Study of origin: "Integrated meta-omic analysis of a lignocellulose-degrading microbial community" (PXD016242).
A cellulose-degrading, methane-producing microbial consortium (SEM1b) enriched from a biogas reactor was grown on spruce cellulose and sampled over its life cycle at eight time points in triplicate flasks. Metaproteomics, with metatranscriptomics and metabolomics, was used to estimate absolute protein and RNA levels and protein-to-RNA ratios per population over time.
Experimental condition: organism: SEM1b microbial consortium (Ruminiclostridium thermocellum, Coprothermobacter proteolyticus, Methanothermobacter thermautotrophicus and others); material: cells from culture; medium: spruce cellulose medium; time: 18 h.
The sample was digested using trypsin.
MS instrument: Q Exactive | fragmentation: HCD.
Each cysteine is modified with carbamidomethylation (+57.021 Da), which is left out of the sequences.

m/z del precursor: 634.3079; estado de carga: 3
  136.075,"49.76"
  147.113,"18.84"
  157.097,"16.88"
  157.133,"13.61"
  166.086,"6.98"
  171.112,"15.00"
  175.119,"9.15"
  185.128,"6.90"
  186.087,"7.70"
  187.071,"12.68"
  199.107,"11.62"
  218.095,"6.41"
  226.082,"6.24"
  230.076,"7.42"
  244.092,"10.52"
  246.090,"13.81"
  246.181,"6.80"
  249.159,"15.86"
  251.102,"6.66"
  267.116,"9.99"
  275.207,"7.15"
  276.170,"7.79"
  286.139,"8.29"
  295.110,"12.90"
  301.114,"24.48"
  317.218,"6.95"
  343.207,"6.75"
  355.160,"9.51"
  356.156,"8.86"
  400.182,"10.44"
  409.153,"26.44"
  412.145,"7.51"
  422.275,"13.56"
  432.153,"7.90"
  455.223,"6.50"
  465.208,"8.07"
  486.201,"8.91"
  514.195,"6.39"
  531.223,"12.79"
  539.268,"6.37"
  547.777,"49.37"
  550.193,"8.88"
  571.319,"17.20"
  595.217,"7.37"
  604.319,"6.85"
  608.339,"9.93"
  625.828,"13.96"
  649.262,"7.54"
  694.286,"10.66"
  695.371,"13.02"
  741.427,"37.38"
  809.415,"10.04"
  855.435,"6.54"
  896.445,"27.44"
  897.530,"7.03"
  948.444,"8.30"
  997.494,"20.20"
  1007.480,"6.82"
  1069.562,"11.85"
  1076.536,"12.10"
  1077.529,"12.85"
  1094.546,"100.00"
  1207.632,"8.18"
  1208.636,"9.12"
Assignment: VGENMYIPTSNSGEFKK
Confidence: very high, 99%
Mods: none
Elemental formula: C83H129N21O28S
Calculated mass: 1899.9037 Da
Intensity explained: 69%
Backbone bonds with an ion: 14 of 16
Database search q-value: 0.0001
From protein: Flagellar hook protein FlgE (Cthe_0474, A3DCN3)
Taxon: Acetivibrio thermocellus
Residues whose order the peaks leave open: V1-G2, G13-E14
Peaks accounted for: y10 = 1094.55 | immonium Y = 136.08 | y10 2+ = 547.78 | y8 = 896.45 | internal NMY = 409.15 | internal GEN = 301.11 | y9 = 997.49 | y1 = 147.11 | b2 = 157.10 | internal PT-CO = 171.11 | internal NM = 246.09 | y3 = 422.28 | y6 = 695.37 | internal MY = 295.11 | y10-NH3 = 1077.53 | b5 = 531.22 | internal GE = 187.07 | y10-H2O = 1076.54 | internal PT = 199.11 | b6 = 694.29 | internal EN = 244.09 | b4 = 400.18 | y7 = 809.42 | internal MY-CO = 267.12 | y5 = 608.34 | y11 isotope = 1208.64 | b3 = 286.14 | y11 = 1207.63 | internal GENM = 432.15 | internal FK = 276.17 | y2 = 275.21 | y11 2+ = 604.32 | internal NM-CO = 218.10 | b5-NH3 = 514.20 | y10-NH3 2+ = 539.27 | internal EN-H2O = 226.08
Probable co-eluting peptide: QAGDGVGIVEAPR [z=2] - y1 = 175.12 | y3 = 343.21 | y5 = 571.32 | y7 = 741.43 | y11 = 1069.56